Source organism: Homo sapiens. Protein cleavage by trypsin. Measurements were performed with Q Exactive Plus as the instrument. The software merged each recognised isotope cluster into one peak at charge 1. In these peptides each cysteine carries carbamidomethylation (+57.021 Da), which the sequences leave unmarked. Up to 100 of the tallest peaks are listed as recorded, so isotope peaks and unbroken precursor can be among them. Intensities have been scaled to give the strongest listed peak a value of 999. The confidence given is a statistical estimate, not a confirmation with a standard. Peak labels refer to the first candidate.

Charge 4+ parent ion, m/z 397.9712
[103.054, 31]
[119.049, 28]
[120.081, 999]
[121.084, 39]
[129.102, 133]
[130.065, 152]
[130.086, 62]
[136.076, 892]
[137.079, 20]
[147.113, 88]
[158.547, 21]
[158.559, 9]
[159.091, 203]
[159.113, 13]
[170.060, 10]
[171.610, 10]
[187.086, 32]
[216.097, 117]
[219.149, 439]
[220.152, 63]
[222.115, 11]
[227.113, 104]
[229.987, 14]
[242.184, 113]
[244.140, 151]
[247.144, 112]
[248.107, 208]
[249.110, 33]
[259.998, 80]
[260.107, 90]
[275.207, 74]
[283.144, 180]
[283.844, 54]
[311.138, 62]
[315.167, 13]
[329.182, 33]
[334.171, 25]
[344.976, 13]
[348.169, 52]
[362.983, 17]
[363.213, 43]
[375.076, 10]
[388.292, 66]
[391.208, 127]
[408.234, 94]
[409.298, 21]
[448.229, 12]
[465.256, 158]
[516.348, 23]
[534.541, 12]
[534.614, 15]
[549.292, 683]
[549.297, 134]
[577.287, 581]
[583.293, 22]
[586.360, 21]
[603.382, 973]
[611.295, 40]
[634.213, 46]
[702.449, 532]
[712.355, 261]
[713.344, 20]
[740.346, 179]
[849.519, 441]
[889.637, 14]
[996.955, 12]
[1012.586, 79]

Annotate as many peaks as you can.
immonium F = 120.08, immonium F isotope = 121.08, y1-H2O = 129.10, y1-NH3 = 130.09, immonium Y = 136.08, immonium Y isotope = 137.08, y1 = 147.11, immonium W = 159.09, SQ internal = 216.10, FV-CO internal = 219.15, FV-CO internal isotope = 220.15, b2-NH3 = 227.11, LK internal = 242.18, b2 = 244.14, FV internal = 247.14, y2 = 275.21, YF-CO internal = 283.14, y7^3 = 283.84, YF internal = 311.14, VSQ internal = 315.17, SQL internal = 329.18, a3 = 363.21, y3 = 388.29, b3 = 391.21, y4 = 516.35, a4 = 549.29, b4 = 577.29, y5-NH3 = 586.36, y5 = 603.38, y6 = 702.45, a5 = 712.36, b5 = 740.35, y7 = 849.52, y8 = 1012.59

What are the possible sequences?
SRFWYFVSQLKK
Est. probability: 99%